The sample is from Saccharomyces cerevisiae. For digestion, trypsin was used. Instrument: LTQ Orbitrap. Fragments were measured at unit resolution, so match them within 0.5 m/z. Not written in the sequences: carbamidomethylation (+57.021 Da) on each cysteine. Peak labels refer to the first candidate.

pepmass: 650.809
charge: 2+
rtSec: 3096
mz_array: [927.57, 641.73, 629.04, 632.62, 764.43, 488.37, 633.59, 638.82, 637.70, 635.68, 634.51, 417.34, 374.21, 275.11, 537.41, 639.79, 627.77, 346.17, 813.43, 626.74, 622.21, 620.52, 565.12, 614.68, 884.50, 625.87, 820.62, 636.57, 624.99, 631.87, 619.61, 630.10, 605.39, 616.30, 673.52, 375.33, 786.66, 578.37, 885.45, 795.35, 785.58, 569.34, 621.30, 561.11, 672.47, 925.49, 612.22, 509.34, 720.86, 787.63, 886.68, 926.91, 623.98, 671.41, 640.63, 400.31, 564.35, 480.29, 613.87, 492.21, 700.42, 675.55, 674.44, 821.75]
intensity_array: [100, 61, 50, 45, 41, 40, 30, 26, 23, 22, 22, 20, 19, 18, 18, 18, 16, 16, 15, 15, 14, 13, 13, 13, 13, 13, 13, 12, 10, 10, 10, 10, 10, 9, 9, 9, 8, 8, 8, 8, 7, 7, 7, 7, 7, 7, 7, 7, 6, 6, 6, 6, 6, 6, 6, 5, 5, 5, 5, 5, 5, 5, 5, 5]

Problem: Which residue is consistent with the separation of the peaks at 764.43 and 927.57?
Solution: A residue mass of 163.06, that of tyrosine (Y), matches the observed gap of 163.14.

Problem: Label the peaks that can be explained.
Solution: {"y7+": 927.57, "precursor-H2O++": 641.73, "y6+": 764.43, "y4+": 488.37, "y3+": 417.34, "b4+": 374.21, "b3+": 275.11, "b5+": 537.41, "a4+": 346.17, "b7+": 813.43, "b8+": 884.50, "b8+ M+1": 885.45, "b7-H2O+": 795.35, "a5+": 509.34, "y3-NH3+": 400.31}

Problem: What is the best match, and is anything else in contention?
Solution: CGGVYLYANQR
Certainty: 95%

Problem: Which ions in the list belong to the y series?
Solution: y3, y4, y6 and y7.

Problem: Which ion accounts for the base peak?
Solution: m/z 927.57 represents y7+, namely the last 7 residues (YLYANQR), charge 1+.

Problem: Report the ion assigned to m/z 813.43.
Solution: Peak m/z 813.43 -> b7+: the first 7 residues (CGGVYLY), charge 1+.